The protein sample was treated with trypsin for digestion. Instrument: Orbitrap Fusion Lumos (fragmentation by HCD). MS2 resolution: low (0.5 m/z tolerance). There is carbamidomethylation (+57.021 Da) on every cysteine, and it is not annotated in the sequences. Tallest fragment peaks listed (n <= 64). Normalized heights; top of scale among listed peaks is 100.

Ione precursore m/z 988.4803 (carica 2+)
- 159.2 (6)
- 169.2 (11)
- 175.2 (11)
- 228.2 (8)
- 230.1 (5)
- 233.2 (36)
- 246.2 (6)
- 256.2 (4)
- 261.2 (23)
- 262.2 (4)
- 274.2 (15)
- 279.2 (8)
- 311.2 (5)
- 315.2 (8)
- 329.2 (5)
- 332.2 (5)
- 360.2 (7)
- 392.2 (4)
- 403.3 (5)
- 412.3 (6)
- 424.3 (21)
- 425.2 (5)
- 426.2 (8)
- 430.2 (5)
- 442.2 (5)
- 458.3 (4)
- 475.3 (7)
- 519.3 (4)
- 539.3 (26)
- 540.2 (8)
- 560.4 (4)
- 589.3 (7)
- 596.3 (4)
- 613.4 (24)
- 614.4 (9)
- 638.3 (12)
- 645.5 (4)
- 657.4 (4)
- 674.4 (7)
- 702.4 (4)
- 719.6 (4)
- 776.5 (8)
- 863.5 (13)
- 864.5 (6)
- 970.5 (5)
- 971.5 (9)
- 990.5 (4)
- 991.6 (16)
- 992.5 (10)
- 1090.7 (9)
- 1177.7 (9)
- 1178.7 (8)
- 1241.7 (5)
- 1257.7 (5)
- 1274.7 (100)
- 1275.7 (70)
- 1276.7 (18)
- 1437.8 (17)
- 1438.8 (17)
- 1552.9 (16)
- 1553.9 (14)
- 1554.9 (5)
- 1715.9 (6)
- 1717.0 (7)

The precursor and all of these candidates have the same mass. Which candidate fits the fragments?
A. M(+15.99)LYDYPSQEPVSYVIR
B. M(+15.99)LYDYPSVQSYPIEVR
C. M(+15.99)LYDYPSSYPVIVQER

(B)
Counting the matched b and y ions gives 15 for A, 20 for B and 15 for C.

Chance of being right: 0.99
Matched peaks: 1274.7 = y11, 1275.7 = y11 M+1, 233.2 = a2, 539.3 = b4, 613.4 = y5, 261.2 = b2, 424.3 = b3, 1437.8 = y12, 1438.8 = y12 M+1, 991.6 = y8, 1552.9 = y13, 274.2 = y2, 1553.9 = y13 M+1, 863.5 = y7, 638.3 = y11 2+, 175.2 = y1, 992.5 = y8 M+1, 1177.7 = y10, 1090.7 = y9, 614.4 = y5 M+1, 540.2 = b4 M+1, 1178.7 = y10 M+1, 776.5 = y6, 1717.0 = y14 M+1, 589.3 = y10 2+, 674.4 = a5, 1715.9 = y14, 864.5 = y7 M+1, 1257.7 = y11-NH3, 425.2 = b3 M+1, 403.3 = y3, 596.3 = y5-NH3, 702.4 = b5, 256.2 = y2-H2O, 719.6 = y12 2+